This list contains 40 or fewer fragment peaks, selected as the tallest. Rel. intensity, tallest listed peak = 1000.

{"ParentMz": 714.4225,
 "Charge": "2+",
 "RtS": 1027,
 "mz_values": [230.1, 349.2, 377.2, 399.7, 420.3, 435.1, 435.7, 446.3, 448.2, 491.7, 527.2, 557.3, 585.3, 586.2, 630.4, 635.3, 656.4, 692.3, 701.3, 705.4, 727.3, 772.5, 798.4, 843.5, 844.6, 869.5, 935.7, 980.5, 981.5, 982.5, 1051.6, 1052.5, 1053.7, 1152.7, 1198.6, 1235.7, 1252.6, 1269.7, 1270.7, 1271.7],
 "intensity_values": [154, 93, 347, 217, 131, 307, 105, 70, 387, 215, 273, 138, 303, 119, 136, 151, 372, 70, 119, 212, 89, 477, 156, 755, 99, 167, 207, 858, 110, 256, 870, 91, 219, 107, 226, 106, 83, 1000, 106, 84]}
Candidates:
* (tmt)-FAHAAAAIAVTR, probability 99%
Modified residues: a TMT 6/10/11-plex tag on the N-terminus
Cleavages seen: 10 of 11
From protein: Ribokinase (rbsK, P0A9J7)
Location: 277-288
Species: Escherichia coli
Precursor neutral mass: 1426.830 Da
Residues whose order the peaks leave open: T11-R12
Labelled peaks:
- 349.2: a1
- 377.2: b1
- 399.7: b6^2
- 420.3: a2
- 446.3: y4
- 448.2: b2
- 557.3: a3
- 585.3: b3
- 586.2: b3 13C
- 630.4: y6
- 656.4: b4
- 701.3: y7
- 705.4: p-H2O^2
- 727.3: b5
- 772.5: y8
- 798.4: b6
- 843.5: y9
- 844.6: y9 13C
- 869.5: b7
- 980.5: y10
- 981.5: y10 13C
- 982.5: b8
- 1051.6: y11
- 1052.5: y11 13C
- 1053.7: b9
- 1152.7: b10
- 1235.7: b11-H2O

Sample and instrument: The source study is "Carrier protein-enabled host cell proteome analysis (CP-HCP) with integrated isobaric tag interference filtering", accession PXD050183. organism=Escherichia coli. Sample conditions: strain: DH5-alpha; material: cell lysate digest; medium: LB broth. The peptides result from digestion with trypsin. The peptide ions were fragmented by CID; the mass spectrometer was Orbitrap Fusion. Fragment masses are of low resolution, good to about 0.5 m/z.